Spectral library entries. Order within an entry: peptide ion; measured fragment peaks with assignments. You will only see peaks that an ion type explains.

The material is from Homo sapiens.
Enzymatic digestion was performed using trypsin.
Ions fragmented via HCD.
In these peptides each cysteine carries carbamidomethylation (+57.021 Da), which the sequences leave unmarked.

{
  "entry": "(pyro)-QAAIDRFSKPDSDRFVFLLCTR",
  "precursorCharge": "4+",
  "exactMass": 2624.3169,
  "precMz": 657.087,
  "mz_values": [216.135, 436.197, 519.307, 542.608, 549.285, 585.305, 606.333, 611.566, 621.310, 638.328, 652.584, 652.836, 653.085, 655.332, 662.368, 693.022, 707.367, 753.717, 764.885, 765.383, 785.398, 791.412, 809.424, 813.408, 844.431, 854.422, 872.424, 982.496, 1000.519, 1039.039],
  "intensity_values": [68, 98, 21, 308, 155, 20, 18, 22, 53, 54, 26, 110, 106, 52, 84, 48, 172, 135, 114, 134, 97, 25, 83, 1000, 20, 56, 300, 46, 270, 21],
  "ann": ["internal SK", "y3", "internal RFSK", "y13+++", "y4", "y14+++", "y9++", "y20++++", "b6-NH3", "b6", "precursor-H2O++++", "precursor-NH3++++", "precursor-NH3++++ isotope", "b17+++", "y5", "b18+++", "y11++", "y18+++", "y12++", "y12++ isotope", "b7", "y19+++", "y6", "y13++", "a8", "b8-H2O", "b8", "b17++", "b9", "b18++"]
}
Probability correct: 99%

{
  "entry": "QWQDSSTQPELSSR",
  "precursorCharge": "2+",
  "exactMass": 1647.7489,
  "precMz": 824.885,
  "mz_values": [101.072, 244.093, 287.151, 297.131, 298.116, 349.182, 425.190, 426.178, 462.270, 541.206, 628.234, 688.362, 815.874, 816.380, 917.470, 1004.495, 1091.526, 1206.545, 1334.593],
  "intensity_values": [117, 84, 347, 119, 163, 137, 85, 322, 147, 172, 116, 1000, 792, 960, 125, 166, 388, 370, 287],
  "ann": ["a1", "internal QD", "a2", "b2-H2O", "b2-NH3", "y3", "b3-H2O", "b3-NH3", "y4", "b4-NH3", "b5-NH3", "y6", "precursor-H2O++", "precursor-NH3++", "y8", "y9", "y10", "y11", "y12"]
}
Probability correct: 99%

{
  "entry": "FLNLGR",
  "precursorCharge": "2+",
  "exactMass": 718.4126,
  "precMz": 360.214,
  "mz_values": [120.081, 158.093, 175.119, 200.140, 215.114, 228.136, 232.141, 233.166, 243.147, 261.161, 345.226, 442.242, 459.269, 555.330, 572.353],
  "intensity_values": [806, 19, 89, 60, 19, 53, 59, 452, 10, 79, 112, 133, 1000, 27, 367],
  "ann": ["imm(F)", "y1-NH3", "y1", "internal LN-CO", "y2-NH3", "internal LN", "y2", "a2", "b2-H2O", "b2", "y3", "y4-NH3", "y4", "y5-NH3", "y5"]
}
Probability correct: 99%